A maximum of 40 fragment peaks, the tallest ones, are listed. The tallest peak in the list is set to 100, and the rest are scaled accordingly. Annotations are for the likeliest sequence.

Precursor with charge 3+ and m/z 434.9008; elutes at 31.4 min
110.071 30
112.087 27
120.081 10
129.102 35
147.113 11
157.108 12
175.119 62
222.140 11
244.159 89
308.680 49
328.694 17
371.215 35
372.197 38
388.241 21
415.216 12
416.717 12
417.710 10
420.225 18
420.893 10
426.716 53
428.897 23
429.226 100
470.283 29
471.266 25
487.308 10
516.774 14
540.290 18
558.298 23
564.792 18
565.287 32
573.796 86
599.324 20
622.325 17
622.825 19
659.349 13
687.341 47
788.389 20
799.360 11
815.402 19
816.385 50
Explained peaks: imm. R-NH3 = 112.09, y1-H2O = 157.11, y1 = 175.12, y4^2+ = 244.16, y5^2+ = 308.68, y3-NH3 = 371.22, b3 = 372.20, y3 = 388.24, y7^2+ = 416.72, precursor-H2O^3+ = 428.90, precursor-NH3^3+ = 429.23, y4-NH3 = 470.28, b4 = 471.27, y4 = 487.31, y9^2+ = 516.77, b5-H2O = 540.29, b5 = 558.30, b10^2+ = 564.79, y10-NH3^2+ = 565.29, y10^2+ = 573.80, y5-NH3 = 599.32, a6 = 659.35, b6 = 687.34, a7 = 788.39, b7-NH3 = 799.36, y7-NH3 = 815.40, b7 = 816.39
Possible peptides:
1) RNTVSEEVGRR | 99%
Modifications: none
Chemical formula: C51H91N21O19
Calculated mass: 1301.6800 Da
Mass error: +0.4 ppm
Intensity explained: 78%
Bond coverage: 9 of 10
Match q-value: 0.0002
Measured neutral mass: 1301.681 Da
Stretches of unproven order: G9-R10

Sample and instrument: Enzyme used for proteolysis: trypsin. Instrument = Orbitrap Exploris 480; fragmentation = HCD.